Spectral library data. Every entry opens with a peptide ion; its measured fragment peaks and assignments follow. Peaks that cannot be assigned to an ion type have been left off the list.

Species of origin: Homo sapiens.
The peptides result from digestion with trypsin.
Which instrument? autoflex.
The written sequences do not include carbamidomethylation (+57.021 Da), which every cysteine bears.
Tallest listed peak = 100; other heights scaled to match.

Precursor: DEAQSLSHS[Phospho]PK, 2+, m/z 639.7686
217.079(11) a2,
244.164(14) y2,
245.078(14) b2,
313.188(10) y3-H3PO4,
316.112(7) b3,
411.158(6) y3,
418.193(7) y7^2,
433.235(8) y8-H3PO4^2,
450.239(12) y4-H3PO4,
473.703(11) y8-NH3^2,
482.214(12) y8^2,
513.196(12) b5-H2O,
517.734(66) y9^2,
531.192(10) y4-NH3,
537.280(21) y5-H3PO4,
548.217(9) y4,
582.258(12) y10^2,
590.781(72) prec-H3PO4^2,
626.276(13) b6-H2O,
630.769(17) prec-H2O^2,
635.249(69) y5,
650.353(20) y6-H3PO4,
713.309(8) b7-H2O,
730.333(7) y6-H2O,
737.396(61) y7-H3PO4,
748.339(44) y6,
835.367(100) y7,
865.459(20) y8-H3PO4,
868.372(7) b8,
936.479(27) y9-H3PO4,
937.391(21) b9-H3PO4,
946.404(28) y8-NH3,
963.425(31) y8,
1034.455(12) y9,
1035.372(8) b9
Match probability: 0.99

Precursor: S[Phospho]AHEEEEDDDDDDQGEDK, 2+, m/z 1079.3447
376.101(5) b3,
407.159(9) b4-H3PO4,
448.201(7) y4,
536.203(8) b5-H3PO4,
691.295(4) y6,
734.205(9) b12^2,
742.736(6) b13-H3PO4^2,
960.318(21) y16^2,
995.859(7) y17^2,
1006.304(10) b17^2,
1007.287(6) b8,
1019.350(7) y9-NH3,
1030.356(100) prec-H3PO4^2,
1070.327(5) prec-H2O^2,
1070.827(12) prec-NH3^2,
1254.381(5) b11-H3PO4
Match probability: 0.99

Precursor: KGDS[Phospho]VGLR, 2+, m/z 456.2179
345.224(5) y3,
407.230(39) prec-H3PO4^2,
444.296(4) y4,
447.210(2) prec-H2O^2,
447.705(8) prec-NH3^2,
469.242(4) b5-H3PO4,
513.311(21) y5-H3PO4,
628.337(33) y6-H3PO4,
639.344(7) b7-H3PO4,
685.360(100) y7-H3PO4,
726.315(3) y6,
737.329(2) b7,
783.333(25) y7
Match probability: 0.99

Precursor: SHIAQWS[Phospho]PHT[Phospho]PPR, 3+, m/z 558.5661
320.167(40) b3-H2O,
369.218(31) y3,
409.218(32) b4,
452.262(25) y4-H3PO4,
525.911(57) prec-H3PO4^3,
529.557(41) y12^3,
550.234(17) y4,
589.322(70) y5-H3PO4,
604.252(38) b10-H3PO4^2,
668.765(59) y10^2,
676.320(100) y11-H3PO4^2,
687.294(23) y5,
716.314(26) y11-H2O^2,
725.308(81) y11^2,
784.365(36) y6,
792.371(44) b7-H3PO4,
889.416(27) b8-H3PO4
Match probability: 0.99